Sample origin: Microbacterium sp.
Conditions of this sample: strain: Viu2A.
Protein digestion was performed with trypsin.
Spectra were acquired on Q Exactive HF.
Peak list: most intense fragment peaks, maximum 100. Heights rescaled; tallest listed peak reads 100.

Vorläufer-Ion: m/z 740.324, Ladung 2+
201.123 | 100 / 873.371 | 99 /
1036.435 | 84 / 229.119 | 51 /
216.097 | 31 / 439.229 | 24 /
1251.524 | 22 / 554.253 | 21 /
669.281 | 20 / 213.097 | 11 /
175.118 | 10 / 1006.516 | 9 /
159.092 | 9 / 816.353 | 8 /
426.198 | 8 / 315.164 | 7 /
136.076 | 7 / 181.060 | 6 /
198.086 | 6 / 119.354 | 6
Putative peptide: DLSQYGFDDYTR
Confidence in the match: almost certain, 99%
Modifications: none; Monoisotopic mass: 1478.6314 Da; Bond coverage: 8 of 11; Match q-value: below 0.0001; Observed mass: 1478.633 Da; Residues whose order the peaks leave open: D1-L2, S3-Q4, Y10-T11
Peak identities: 136.076 is imm Y; 175.118 is y1; 198.086 is internal SQ-H2O; 201.123 is a2; 216.097 is internal SQ; 229.119 is b2; 426.198 is b4-H2O; 439.229 is y3; 554.253 is y4; 669.281 is y5; 816.353 is y6; 873.371 is y7; 1036.435 is y8; 1251.524 is y10